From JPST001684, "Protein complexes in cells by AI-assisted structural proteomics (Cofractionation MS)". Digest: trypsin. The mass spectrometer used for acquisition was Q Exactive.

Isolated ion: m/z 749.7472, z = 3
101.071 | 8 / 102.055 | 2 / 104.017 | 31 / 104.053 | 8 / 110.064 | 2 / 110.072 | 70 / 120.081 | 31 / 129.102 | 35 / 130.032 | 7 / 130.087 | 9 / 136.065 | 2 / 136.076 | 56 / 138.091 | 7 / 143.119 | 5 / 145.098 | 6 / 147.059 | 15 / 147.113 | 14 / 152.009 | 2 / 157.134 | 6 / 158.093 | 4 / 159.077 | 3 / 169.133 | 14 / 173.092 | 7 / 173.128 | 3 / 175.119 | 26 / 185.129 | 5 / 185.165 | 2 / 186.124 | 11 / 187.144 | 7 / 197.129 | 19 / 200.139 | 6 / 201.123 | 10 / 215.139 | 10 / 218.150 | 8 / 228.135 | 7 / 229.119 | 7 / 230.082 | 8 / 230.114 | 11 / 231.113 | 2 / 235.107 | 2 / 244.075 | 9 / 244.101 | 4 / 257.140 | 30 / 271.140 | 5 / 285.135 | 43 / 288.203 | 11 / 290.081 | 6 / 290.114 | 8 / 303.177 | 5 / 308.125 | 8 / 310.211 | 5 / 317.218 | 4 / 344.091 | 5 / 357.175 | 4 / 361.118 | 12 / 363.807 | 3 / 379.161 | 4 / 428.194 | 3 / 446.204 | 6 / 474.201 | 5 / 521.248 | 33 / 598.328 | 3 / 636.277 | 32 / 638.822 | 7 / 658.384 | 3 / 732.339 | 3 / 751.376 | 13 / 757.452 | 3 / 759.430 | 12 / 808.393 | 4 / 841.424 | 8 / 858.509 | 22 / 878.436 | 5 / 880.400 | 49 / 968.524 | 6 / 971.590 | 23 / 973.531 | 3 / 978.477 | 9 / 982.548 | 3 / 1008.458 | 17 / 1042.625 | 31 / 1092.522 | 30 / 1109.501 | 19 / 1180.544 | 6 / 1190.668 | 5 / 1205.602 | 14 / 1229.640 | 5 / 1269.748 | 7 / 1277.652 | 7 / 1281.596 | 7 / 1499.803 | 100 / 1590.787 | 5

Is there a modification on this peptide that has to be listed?
No, nothing to report.

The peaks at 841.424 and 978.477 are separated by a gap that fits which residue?
Measured gap 137.053 versus residue mass 137.059: a match to histidine (H).

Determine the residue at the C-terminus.
Arginine [R].

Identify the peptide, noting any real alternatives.
HFSLLAGDHNLAIVTQLELR [0.99]

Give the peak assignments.
101.07	Imm-Q
102.06	Imm-E
110.07	Imm-H
120.08	Imm-F
158.09	y1-NH3
175.12	y1
257.14	a2
285.14	b2
288.20	y2
357.18	LAGD internal
598.33	b5
638.82	b12++
658.38	y5
759.43	y6
841.42	b8
858.51	y7
971.59	y8
973.53	y18-NH3++
978.48	b9
1042.63	y9
1092.52	b10
1205.60	b11
1269.75	y11

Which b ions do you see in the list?
b2, b5, b8, b9, b10, b11 and b12.